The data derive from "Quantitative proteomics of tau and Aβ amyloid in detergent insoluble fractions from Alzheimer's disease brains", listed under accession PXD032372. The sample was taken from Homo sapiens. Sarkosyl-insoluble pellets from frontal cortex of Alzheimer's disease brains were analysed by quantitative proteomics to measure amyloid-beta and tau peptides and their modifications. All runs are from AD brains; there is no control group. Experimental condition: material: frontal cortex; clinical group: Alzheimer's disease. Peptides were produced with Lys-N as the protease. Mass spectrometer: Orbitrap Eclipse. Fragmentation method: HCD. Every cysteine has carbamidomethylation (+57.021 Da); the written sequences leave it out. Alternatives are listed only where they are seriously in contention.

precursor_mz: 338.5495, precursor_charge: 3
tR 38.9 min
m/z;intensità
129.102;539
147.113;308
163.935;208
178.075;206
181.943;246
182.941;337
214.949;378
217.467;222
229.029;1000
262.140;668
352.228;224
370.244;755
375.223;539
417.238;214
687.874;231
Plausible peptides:
#1 KQILGVIDK	high, 99%
Formula: C46H84N12O13
Monoisotopic mass: 1012.6281 Da
Precursor error: -1.4 ppm
Intensity explained: 50%
Bond coverage: 4 of 8
Protein match: Caprin-1 (CAPRIN1, Q14444)
Position in protein: 55-63
Protein's organism: Homo sapiens
Measured neutral mass: 1012.627 Da
Order not fixed by the main ion series: K1-I3, L4-V6
Fragment assignments:
147.113: y1
262.140: y2
375.223: y3
370.244: b3
129.102: y1-H2O
352.228: b3-H2O